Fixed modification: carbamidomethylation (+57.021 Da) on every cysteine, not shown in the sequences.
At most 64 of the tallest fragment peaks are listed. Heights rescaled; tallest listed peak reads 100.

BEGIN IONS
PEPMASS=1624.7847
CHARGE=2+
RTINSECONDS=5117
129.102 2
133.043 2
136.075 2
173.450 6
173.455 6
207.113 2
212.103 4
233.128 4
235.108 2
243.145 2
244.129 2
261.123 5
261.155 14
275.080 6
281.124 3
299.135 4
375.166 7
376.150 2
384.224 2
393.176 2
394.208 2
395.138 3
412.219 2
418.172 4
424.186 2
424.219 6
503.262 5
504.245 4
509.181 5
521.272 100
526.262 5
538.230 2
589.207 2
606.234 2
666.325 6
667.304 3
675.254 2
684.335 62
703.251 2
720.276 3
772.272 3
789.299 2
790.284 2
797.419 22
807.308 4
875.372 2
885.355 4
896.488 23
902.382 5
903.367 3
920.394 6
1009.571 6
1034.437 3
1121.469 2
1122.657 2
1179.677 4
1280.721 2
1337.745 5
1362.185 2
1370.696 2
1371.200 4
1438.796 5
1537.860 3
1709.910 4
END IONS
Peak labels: y4 521.272 | y5 684.335 | y7 896.488 | y6 797.419 | y2 261.155 | internal PYN 375.166 | y8 1009.571 | y3 424.219 | b8 920.394 | internal CN 275.080 | y12 1337.745 | b8-H2O 902.382 | y13 1438.796 | y4-H2O 503.262 | b4 509.181 | internal PNSIN 526.262 | internal YP 261.123 | y4-NH3 504.245 | internal YP-CO 233.128 | y10 1179.677 | y16 1709.910 | internal PNS 299.135 | y26²⁺+i 1371.200 | b7 807.308 | internal NP 212.103 | y14 1537.860 | y5-NH3 667.304 | b3 395.138 | b9 1034.437 | internal PNS-H2O 281.124 | b8-NH3 903.367 | b6 720.276 | internal YPYN 538.230 | y2-NH3 244.129 | a2 207.113 | b7-NH3 790.284 | b2 235.108 | y1-H2O 129.102 | immonium C(cam) 133.043 | b6-NH3 703.251 | y11 1280.721 | y26-NH3²⁺ 1362.185 | internal PNSI 412.219 | immonium Y 136.075 | y26²⁺ 1370.696 | y9 1122.657 | y2-H2O 243.145 | b7-H2O 789.299 | b10 1121.469 | b5 606.234 | b5-NH3 589.207 | internal YPY 424.186
Hits: {"SFCNPNSINSSSLMGDVTGTGLIVIYPYNK": "secure"}
Modified residues: only the fixed ones
Formula: C142H222N36O47S2
Calculated monoisotopic mass: 3247.5530 Da
Mass error: +0.6 ppm
Share of listed intensity explained: 90%
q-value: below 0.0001
Protein: Porin (SMUL_3013, A0AA86DZD5)
Residues: 345-374
Protein's organism: Sulfurospirillum multivorans

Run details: The study covers Sulfurospirillum multivorans and Sulfurospirillum cavolei NBRC 109482. Cells lysed by bead mill; crude extract run briefly into SDS gel, band excised, reduced, alkylated, trypsin digested, ZipTip desalted; nano-LC C18 90 min gradient, Orbitrap Fusion DDA with HCD. Experimental condition: material: cells; extract: crude extract, short SDS gel cleanup. Cleaved with trypsin. The spectra come from Orbitrap Fusion, and fragmentation was by HCD.